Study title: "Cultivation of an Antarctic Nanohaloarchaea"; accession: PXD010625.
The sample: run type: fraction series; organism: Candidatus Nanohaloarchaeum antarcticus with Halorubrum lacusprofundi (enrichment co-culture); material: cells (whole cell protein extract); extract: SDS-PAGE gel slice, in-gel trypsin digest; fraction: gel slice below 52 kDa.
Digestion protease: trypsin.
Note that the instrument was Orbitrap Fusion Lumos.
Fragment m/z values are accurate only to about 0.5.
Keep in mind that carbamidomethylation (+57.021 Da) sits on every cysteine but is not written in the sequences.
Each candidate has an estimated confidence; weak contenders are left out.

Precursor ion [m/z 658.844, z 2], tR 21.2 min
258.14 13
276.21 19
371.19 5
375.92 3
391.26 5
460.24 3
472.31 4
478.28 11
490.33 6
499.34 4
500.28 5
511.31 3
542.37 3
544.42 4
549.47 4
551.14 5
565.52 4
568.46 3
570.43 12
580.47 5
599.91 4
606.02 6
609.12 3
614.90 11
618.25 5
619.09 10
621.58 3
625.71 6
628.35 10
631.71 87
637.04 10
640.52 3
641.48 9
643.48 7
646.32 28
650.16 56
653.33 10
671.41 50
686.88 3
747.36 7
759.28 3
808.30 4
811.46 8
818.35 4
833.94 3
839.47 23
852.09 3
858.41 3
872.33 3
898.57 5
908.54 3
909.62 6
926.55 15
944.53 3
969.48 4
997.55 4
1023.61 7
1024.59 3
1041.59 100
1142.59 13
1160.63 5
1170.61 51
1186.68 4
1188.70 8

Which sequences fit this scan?
1. RTQLATPASDEK (confident, 99%)

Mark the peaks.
{"b10": 1041.59, "parent-H2O^2": 650.16, "b11": 1170.61, "b6": 671.41, "y6": 646.32, "b8": 839.47, "y2": 276.21, "b9": 926.55, "y11-H2O or a11": 1142.59, "b2": 258.14, "b5": 570.43, "y4": 478.28, "y6-H2O": 628.35, "b6-H2O": 653.33, "a8": 811.46, "b10-H2O": 1023.61, "y7": 747.36, "y3": 391.26, "a9": 898.57, "y11": 1160.63, "y8": 818.35, "b4": 499.34, "a5": 542.37, "b9-H2O": 908.54, "y4-H2O": 460.24}